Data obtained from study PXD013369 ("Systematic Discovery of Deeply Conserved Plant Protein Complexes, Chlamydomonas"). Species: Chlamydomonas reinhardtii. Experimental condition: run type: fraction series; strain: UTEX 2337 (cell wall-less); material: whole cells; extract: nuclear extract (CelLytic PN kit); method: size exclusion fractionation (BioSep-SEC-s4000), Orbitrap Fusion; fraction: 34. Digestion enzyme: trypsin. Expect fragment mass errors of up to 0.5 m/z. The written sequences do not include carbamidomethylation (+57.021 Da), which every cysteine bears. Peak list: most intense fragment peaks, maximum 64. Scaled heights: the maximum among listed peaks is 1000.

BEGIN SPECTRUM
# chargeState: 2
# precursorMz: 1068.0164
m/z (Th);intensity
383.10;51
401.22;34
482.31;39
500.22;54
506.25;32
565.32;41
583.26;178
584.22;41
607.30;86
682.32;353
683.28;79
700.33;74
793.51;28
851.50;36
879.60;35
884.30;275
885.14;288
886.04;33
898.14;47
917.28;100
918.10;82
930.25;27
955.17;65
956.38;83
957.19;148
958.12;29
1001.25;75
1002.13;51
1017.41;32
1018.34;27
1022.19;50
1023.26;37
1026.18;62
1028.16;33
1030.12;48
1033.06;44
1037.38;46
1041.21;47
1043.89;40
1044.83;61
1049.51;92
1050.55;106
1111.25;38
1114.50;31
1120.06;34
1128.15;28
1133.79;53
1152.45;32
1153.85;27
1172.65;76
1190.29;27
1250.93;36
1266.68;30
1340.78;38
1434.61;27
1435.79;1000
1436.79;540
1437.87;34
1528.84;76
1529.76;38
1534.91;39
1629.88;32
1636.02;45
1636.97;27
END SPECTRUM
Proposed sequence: [-17.0265]-QMGTVTVPDASTLMITPFDK (0.90)
Mods: cyclisation to pyroglutamate on the N-terminus; Chemical formula: C94H151N21O31S2; Intensity explained: 54%; Protein match: Ribosome-recycling factor, chloroplastic (CHLRE_03g156050v5, A0A2K3DW10); Residues: 141-160; Taxon: Chlamydomonas reinhardtii; Observed mass: 2134.018 Da; Stretches of unproven order: Q1-T4, P8-L13, M14-I15, P17-K20
Fragment annotation:
383.10 → b4-H2O
401.22 → b4
482.31 → b5-H2O
500.22 → b5
506.25 → y4
583.26 → b6-H2O
607.30 → y5
682.32 → b7-H2O
700.33 → b7
851.50 → y7
884.30 → a9
1266.68 → b13-H2O
1435.79 → y13
1436.79 → y13 isotope
1528.84 → b15
1529.76 → b15 isotope
1534.91 → y14
1629.88 → b16